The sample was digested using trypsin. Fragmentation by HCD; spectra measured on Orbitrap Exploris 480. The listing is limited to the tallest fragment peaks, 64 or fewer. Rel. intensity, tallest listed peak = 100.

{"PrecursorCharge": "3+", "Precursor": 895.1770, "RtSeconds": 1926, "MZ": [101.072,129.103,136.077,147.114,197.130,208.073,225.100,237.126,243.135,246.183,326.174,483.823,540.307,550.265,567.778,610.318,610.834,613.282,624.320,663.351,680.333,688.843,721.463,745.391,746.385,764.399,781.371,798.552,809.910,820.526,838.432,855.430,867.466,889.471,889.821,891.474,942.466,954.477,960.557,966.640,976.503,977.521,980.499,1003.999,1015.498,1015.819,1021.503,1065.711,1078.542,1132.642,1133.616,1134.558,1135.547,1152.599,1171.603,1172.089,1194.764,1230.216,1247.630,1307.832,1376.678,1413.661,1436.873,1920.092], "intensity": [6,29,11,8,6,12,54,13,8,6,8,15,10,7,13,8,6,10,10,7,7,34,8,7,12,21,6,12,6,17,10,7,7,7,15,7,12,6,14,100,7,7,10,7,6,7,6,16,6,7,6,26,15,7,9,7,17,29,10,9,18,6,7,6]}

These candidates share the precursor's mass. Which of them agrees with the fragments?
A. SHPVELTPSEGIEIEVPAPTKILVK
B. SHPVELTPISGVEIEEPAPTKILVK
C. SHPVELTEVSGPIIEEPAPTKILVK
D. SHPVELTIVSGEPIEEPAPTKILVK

Selected: A, SHPVELTPSEGIEIEVPAPTKILVK. Matched b and y fragment ions: 24 for A, 12 for B, 12 for C and 12 for D.

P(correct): 99%
Peak labels: 147.114: y1 +K, 246.183: y2 +V, 798.552: y7, 966.640: y9 +PA, 483.823: y9^2, 1065.711: y10 +V, 1194.764: y11 +E, 1307.832: y12 +I, 1436.873: y13 +E, 1920.092: y18, 960.557: y18^2, 1230.216: y23^2, 225.100: b2 +SH, 550.265: b5 +PVE, 663.351: b6 +L, 764.399: b7 +T, 1134.558: b11, 567.778: b11^2, 1247.630: b12 +I, 624.320: b12^2, 1376.678: b13 +E, 688.843: b13^2, 745.391: b14^2 +I, 809.910: b15^2 +E, 129.103: y1-H2O, 746.385: b7-H2O, 197.130: PV internal, 243.135: EL internal, 326.174: PVE internal, 540.307: PVELT internal, 613.282: PSEGIE internal